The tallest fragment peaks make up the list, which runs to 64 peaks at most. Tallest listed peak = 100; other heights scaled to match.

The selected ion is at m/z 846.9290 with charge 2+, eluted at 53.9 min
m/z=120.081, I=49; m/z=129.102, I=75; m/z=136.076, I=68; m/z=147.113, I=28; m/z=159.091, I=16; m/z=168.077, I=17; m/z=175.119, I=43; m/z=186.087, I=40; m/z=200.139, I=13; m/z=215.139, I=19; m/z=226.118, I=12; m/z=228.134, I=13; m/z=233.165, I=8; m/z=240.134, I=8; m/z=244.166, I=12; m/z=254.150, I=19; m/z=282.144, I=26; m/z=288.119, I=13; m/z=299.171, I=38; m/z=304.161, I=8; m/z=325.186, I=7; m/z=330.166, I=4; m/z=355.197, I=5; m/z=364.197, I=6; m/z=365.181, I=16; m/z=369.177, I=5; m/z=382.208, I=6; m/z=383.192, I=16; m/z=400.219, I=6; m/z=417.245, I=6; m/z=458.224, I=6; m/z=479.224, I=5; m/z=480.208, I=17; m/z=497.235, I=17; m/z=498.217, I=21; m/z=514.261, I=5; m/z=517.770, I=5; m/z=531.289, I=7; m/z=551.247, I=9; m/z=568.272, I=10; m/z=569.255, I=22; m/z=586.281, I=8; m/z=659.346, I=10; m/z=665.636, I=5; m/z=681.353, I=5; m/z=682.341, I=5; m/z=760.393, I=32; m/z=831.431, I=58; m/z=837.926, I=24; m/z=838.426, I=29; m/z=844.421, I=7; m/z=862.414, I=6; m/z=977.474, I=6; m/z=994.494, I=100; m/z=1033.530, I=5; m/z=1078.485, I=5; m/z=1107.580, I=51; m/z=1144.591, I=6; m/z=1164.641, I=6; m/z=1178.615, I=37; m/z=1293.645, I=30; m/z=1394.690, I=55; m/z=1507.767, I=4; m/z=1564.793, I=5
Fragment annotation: y1 (175.119), y2 (304.161), y3 (417.245), y4 (531.289), y5 (659.346), y6 (760.393), y7 (831.431), y8 (994.494), y9 (1107.580), y10 (1178.615), y11 (1293.645), y12 (1394.690), y13 (1507.767), y14 (1564.793), b2 (186.087), b3 (299.171), b4 (400.219), b6 (586.281), y4-NH3 (514.261), y8-NH3 (977.474), b2-H2O (168.077), b3-NH3 (282.144), b4-H2O (382.208), b4-NH3 (383.192), b5-H2O (497.235), b5-NH3 (498.217), b6-H2O (568.272), b6-NH3 (569.255), b7-H2O (681.353), b7-NH3 (682.341), b8-H2O (844.421), parent-H2O 2+ (837.926), int NL-CO (200.139), int IT (215.139), int NL (228.134), int TDA (288.119), int ITD (330.166), imm Y (136.076), parent-H2O 2+ isotope (838.426)
Match: QGITDALYATQNLER (0.99)
Calculated mass: 1691.8479 Da
Error: -2.6 ppm
Share of listed intensity explained: 72%
Precursor neutral mass: 1691.843 Da
Residues whose order the peaks leave open: none

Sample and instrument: The digest was prepared with trypsin. Mass spectrometer used: Q Exactive HF.